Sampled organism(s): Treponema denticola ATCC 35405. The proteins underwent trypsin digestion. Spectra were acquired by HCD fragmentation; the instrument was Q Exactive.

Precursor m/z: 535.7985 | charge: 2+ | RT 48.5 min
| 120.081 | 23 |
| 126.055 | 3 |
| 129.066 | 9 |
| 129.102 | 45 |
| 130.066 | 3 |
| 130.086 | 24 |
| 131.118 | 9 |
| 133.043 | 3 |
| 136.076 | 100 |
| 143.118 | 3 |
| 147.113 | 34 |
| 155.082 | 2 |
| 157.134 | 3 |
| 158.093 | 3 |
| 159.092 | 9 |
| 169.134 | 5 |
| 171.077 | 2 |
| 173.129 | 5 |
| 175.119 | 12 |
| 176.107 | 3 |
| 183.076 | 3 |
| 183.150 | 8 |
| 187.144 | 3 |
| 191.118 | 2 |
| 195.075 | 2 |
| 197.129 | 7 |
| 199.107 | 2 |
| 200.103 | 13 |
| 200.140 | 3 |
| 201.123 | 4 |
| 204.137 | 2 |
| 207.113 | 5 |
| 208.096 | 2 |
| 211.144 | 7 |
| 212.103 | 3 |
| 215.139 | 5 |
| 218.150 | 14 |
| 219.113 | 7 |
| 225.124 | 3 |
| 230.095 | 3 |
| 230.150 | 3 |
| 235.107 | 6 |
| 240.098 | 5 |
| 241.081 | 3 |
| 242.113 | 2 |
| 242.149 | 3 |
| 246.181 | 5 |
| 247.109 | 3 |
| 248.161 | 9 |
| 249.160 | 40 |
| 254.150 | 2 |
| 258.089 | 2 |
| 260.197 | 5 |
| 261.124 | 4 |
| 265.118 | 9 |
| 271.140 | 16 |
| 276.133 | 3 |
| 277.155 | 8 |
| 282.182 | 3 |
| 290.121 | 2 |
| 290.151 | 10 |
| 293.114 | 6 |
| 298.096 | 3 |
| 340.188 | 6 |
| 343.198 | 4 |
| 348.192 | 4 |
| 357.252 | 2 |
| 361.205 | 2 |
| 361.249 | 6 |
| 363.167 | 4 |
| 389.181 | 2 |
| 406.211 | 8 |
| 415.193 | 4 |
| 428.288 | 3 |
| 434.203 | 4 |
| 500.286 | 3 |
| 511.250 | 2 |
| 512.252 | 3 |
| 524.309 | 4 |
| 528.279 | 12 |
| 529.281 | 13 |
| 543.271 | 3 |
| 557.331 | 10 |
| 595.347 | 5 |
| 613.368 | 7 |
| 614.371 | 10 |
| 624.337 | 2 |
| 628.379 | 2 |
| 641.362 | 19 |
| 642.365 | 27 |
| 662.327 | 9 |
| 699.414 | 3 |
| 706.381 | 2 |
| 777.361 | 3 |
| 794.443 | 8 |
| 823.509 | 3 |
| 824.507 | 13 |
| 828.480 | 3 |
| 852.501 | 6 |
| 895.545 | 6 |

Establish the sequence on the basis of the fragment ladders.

A precursor at m/z 535.7985 with charge 2+ means a neutral mass of 1069.582 Da.

y ladder from the C-terminus, baseline water + proton = 19.018:
y1 147.113: +128.095 = K
y2 248.161: +101.048 = T
y3 361.249: +113.088 = L/I
y4 524.309: +163.060 = Y
y5 595.347: +71.038 = A
y7 794.443: +199.096 = possibly A + Q
MH+ exceeds the last y ion by 276.15, corresponding to possibly L/I + Y

The b ladder begins at 1.007 (a proton) and is read from the N-terminus:
b2 277.155: +276.148 = possibly L/I + Y
b3 348.192: +71.037 = A

The complement of y 595.347 lies 128.06 from b 348.192: Q

That gives {276.148}AQAYLTK; these steps do not settle the rest. Read L as L or I.

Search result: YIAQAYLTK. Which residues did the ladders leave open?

YI accounts for the 276.148 gap (calc. 276.147).
The whole peptide comes to 1069.581 Da, against 1069.582 measured.

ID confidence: 99%
Assignments: 129.102 (y1-18), 130.086 (y1-17), 136.076 (imm Y), 147.113 (y1), 230.150 (y2-18), 248.161 (y2), 249.160 (a2), 271.140 (int AQA), 277.155 (b2), 348.192 (b3), 361.249 (y3), 363.167 (int QAY), 434.203 (int AQAY), 524.309 (y4), 529.281 (b5-18), 595.347 (y5), 706.381 (y6-17), 794.443 (y7)
Likely co-fragmented peptide: REELIPLAK/2 at m/z 534.82, with 218.150 (y2), 415.193 (b3), 428.288 (y4), 528.279 (b4), 641.362 (b5)